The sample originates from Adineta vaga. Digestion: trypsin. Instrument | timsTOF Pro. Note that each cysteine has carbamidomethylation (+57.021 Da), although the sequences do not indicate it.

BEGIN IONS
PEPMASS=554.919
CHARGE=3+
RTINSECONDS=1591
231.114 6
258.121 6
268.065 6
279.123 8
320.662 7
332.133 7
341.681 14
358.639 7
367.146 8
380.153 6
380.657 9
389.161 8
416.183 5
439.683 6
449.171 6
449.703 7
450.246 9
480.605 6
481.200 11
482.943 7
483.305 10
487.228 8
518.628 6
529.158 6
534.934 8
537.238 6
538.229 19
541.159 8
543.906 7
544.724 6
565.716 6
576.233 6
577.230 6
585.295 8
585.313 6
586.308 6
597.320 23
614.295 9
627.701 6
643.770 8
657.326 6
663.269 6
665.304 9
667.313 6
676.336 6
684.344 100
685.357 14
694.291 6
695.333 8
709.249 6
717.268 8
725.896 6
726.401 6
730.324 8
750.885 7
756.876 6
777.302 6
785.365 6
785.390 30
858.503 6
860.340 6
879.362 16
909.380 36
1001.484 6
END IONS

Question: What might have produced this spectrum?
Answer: WHHDSNTTSFQFR
Estimated probability: 99%
Could also be: nothing close

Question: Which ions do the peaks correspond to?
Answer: 684.34 [y5], 785.39 [y6], 597.32 [y4], 481.20 [b8-H2O^2], 450.25 [y3], 730.32 [y12-NH3^2], 389.16 [b6^2], 332.13 [b5^2], 777.30 [b6], 667.31 [y5-NH3], 663.27 [b5], 860.34 [b7-H2O], 439.68 [b7^2], 380.15 [b6-H2O^2], 576.23 [b4]

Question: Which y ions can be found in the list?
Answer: y3, y4, y5 and y6.